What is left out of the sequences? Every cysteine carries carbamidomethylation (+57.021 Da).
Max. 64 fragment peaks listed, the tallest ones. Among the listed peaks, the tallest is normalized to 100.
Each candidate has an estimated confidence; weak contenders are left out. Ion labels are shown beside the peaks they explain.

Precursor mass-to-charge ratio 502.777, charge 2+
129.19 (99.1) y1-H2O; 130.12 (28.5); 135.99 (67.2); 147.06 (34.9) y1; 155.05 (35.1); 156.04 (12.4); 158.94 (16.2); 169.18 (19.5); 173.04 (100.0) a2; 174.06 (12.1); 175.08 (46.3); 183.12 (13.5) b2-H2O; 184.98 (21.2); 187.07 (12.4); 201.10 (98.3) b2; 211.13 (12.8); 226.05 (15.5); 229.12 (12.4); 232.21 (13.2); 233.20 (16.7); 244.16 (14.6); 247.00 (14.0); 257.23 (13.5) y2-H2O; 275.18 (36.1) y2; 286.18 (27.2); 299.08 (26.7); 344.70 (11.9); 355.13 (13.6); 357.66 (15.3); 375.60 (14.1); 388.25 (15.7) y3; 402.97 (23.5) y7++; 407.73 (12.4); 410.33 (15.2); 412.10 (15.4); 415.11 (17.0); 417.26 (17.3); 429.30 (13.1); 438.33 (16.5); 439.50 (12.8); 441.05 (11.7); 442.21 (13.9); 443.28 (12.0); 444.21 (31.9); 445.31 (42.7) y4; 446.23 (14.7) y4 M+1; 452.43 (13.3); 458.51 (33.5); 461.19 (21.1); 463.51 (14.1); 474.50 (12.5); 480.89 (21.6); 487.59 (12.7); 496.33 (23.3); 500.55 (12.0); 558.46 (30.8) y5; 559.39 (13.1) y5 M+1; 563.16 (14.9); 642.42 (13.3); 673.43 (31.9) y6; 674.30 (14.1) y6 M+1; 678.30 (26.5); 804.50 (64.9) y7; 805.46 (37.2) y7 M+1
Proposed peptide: AEMDLGLKK
Confidence: 99%
Modified residues: none
Chemical formula: C43H77N11O14S
Monoisotopic mass: 1003.5372 Da
Share of listed intensity explained: 44%
Order taken from the database: A1-E2

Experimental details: Sampled organism(s): Sus scrofa domesticus. Experimental condition: strain: Yorkshire; material: seminal plasma extracellular vesicles; extract: ultracentrifugation-isolated vesicles, urea lysis, FASP trypsin digest. Proteolysis: trypsin. Mass spectrometer Orbitrap Fusion, fragmentation HCD. Fragment tolerance: 0.5 m/z.